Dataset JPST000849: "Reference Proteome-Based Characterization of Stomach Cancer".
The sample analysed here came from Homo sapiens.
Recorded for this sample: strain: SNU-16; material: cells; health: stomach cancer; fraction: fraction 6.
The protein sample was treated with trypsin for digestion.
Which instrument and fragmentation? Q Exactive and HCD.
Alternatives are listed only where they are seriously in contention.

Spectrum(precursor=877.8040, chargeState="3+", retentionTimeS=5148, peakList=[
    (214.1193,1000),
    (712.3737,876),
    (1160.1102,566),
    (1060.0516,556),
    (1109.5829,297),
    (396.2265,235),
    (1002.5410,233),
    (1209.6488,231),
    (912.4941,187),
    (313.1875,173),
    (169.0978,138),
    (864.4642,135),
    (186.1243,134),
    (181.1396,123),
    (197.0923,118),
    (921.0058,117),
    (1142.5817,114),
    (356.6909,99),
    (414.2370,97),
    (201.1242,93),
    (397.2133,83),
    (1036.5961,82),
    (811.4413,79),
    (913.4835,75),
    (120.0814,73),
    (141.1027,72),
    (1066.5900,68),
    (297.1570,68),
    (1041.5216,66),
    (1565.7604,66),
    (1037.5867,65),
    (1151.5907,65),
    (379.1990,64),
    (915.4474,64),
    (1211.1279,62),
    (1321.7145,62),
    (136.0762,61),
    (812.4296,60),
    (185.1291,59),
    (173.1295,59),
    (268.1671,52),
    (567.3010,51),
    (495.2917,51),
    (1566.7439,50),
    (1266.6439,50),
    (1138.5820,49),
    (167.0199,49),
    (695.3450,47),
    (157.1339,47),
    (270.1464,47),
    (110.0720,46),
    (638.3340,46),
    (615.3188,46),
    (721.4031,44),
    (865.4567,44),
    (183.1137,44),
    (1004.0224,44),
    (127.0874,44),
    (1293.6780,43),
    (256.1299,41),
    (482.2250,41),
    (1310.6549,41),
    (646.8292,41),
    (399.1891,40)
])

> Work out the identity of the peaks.
181.14 y1 +R(+6)
397.21 y3 +SE
615.32 y5 +AF
712.37 y6 +P
356.69 y6²⁺
811.44 y7 +V
912.49 y8 +T
1041.52 y9 +E
1142.58 y10 +T
1310.65 y12 +PA
864.46 y16²⁺
921.01 y17²⁺ +I
1002.54 y18²⁺ +Y
1060.05 y19²⁺ +D
1109.58 y20²⁺ +V
1160.11 y21²⁺ +T
1209.65 y22²⁺ +V
1266.64 y23²⁺ +N
214.12 b2 +VN
313.19 b3 +V
414.24 b4 +T
1066.59 b9
1321.71 b12 +PAS
379.20 y3-H2O
695.35 y6-NH3
646.83 y12-H2O²⁺
1151.59 y21-NH3²⁺
197.09 b2-NH3
396.23 b4-H2O
495.29 b5-H2O
186.12 a2
141.10 internal-PA-CO
169.10 internal-PA
173.13 internal-VT-CO
183.11 internal-VT-H2O
201.12 internal-VT
256.13 internal-PAS
268.17 internal-VPA
270.15 internal-PAT
399.19 internal-PATE
120.08 imm F
136.08 imm Y

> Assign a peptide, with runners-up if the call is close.
VNVTVDYIR(+6)PASPATETVPAFSER(+6), 0.99

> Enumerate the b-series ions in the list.
b2, b3, b4, b9 and b12.

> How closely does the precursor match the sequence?
Error in ppm: +6.0 (calculated m/z 877.7987).

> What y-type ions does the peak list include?
y1, y3, y5, y6, y7, y8, y9, y10, y12, y16, y17, y18, y19, y20, y21, y22 and y23.